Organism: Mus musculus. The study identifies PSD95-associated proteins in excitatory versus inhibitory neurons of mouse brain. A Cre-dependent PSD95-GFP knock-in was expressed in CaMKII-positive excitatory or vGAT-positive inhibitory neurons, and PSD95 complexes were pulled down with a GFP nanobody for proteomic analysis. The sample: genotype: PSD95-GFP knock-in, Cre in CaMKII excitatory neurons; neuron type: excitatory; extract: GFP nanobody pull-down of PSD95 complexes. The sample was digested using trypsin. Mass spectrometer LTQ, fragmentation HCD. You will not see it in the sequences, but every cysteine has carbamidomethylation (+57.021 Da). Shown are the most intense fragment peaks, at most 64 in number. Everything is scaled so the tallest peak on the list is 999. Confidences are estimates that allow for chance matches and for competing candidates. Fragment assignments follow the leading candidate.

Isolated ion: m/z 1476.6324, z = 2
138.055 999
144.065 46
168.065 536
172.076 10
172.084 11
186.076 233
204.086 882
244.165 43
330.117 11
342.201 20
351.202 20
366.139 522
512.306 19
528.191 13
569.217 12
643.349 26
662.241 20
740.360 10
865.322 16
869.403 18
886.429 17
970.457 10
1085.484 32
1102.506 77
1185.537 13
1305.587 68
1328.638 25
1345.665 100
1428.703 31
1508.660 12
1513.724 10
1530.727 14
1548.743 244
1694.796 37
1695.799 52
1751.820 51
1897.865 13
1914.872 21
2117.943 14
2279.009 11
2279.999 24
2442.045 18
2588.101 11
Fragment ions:
m/z 244.165: y2 +PK
m/z 342.201: b3 +VEL
m/z 512.306: b5 +VA
m/z 643.349: b6 +M
m/z 886.429: b8 +NE
m/z 1102.506: b10 +TD
m/z 740.360: b7-NH3
m/z 869.403: b8-NH3
m/z 970.457: b9-NH3
m/z 1085.484: b10-NH3
m/z 138.055: HexNAc fragment
m/z 144.065: HexNAc fragment
m/z 168.065: HexNAc-2H2O
m/z 186.076: HexNAc-H2O
m/z 204.086: HexNAc
m/z 366.139: HexHexNAc
m/z 528.191: Hex2HexNAc
m/z 1345.665: Y0
m/z 1548.743: Y1
m/z 1694.796: Y1+Fuc
m/z 1751.820: Y2
m/z 1897.865: Y2+Fuc
m/z 1695.799: Y1+Fuc isotope
Ranked matches: {"VELVAMN(HexNAc4Hex4Fuc1)ETDPK": 0.90}
Elemental formula: C119H198N18O65S
Calculated mass: 2951.2462 Da
Mass error: +1.4 ppm
Backbone bonds with an ion: 5 of 11
Neutral mass: 2951.250 Da